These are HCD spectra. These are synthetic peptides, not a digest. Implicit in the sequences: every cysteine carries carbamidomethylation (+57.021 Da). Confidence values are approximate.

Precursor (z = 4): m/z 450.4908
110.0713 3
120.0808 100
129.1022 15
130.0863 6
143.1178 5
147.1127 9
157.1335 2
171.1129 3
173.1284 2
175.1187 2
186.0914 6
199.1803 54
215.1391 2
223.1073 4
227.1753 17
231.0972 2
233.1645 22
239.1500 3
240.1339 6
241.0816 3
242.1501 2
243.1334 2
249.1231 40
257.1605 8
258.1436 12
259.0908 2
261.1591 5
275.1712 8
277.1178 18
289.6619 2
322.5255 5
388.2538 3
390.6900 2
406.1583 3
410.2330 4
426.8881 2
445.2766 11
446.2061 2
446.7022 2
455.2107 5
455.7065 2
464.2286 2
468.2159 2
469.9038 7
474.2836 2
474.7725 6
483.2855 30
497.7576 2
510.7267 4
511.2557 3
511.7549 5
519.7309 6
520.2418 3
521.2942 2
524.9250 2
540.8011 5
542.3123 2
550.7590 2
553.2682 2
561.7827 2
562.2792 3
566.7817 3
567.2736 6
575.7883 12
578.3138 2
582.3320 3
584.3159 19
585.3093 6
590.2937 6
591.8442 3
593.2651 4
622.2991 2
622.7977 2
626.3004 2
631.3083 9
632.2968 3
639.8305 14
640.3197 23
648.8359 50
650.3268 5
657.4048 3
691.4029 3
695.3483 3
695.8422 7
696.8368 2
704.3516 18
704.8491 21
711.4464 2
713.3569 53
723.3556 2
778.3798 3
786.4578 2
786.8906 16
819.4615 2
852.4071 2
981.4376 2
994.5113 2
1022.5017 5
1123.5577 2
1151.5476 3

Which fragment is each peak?
147.1127 [y1 +K], 275.1712 [y2 +Q], 388.2538 [y3 +L], 445.2766 [y4 +G], 582.3320 [y5 +H], 483.2855 [y8(2+) +LRN], 322.5255 [y8(3+)], 540.8011 [y9(2+) +D], 584.3159 [y10(2+) +S], 648.8359 [y11(2+) +E], 713.3569 [y12(2+) +E], 786.8906 [y13(2+) +F], 524.9250 [y13(3+)], 227.1753 [b2 +IL], 129.1022 [y1-18], 130.0863 [y1-17], 257.1605 [y2-18], 258.1436 [y2-17], 474.7725 [y8-17(2+)], 639.8305 [y11-18(2+)], 640.3197 [y11-17(2+)], 704.3516 [y12-18(2+)], 704.8491 [y12-17(2+)], 778.3798 [y13-17(2+)], 199.1803 [a2], 143.1178 [internal GL-28], 171.1129 [internal GL], 231.0972 [internal EE-28], 233.1645 [internal LF-28], 241.0816 [internal EE-18], 242.1501 [internal LQ], 249.1231 [internal FE-28], 259.0908 [internal EE], 261.1591 [internal LF], 277.1178 [internal FE], 406.1583 [internal FEE], 521.2942 [internal LRNH], 110.0713 [imm(H)], 120.0808 [imm(F)]

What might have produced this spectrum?
ILFEESDLRNHGLQK
Est. probability: 0.99
Runners-up: none

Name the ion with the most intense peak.
m/z 120.0808 is imm(F): the immonium ion of phenylalanine.

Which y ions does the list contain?
y1, y2, y3, y4, y5, y8, y9, y10, y11, y12 and y13.